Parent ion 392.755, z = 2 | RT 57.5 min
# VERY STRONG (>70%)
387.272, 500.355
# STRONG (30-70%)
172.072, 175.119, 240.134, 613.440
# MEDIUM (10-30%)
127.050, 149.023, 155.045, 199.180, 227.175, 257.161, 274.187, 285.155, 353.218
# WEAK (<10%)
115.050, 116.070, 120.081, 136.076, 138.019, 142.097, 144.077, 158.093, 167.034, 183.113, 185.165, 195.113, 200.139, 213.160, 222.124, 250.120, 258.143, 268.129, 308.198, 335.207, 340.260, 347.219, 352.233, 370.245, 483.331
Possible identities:
1. GNLLLVR: 99%
Calculated mass: 783.4967 Da; Bond coverage: 5 of 6; Observed mass: 783.495 Da
Ion assignments: 387.272 -> y3+, 500.355 -> y4+, 172.072 -> b2+, 175.119 -> y1+, 613.440 -> y5+, 155.045 -> b2-NH3+, 274.187 -> y2+, 257.161 -> a3+, 285.155 -> b3+, 227.175 -> internal-LL, 199.180 -> internal-LL-CO, 370.245 -> y3-NH3+, 185.165 -> internal-LV-CO, 213.160 -> internal-LV, 158.093 -> y1-NH3+, 268.129 -> b3-NH3+, 144.077 -> a2+, 483.331 -> y4-NH3+, 340.260 -> internal-LLL

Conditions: Source species: Solanum lycopersicum. The digest was prepared with trypsin. Source instrument: Q Exactive.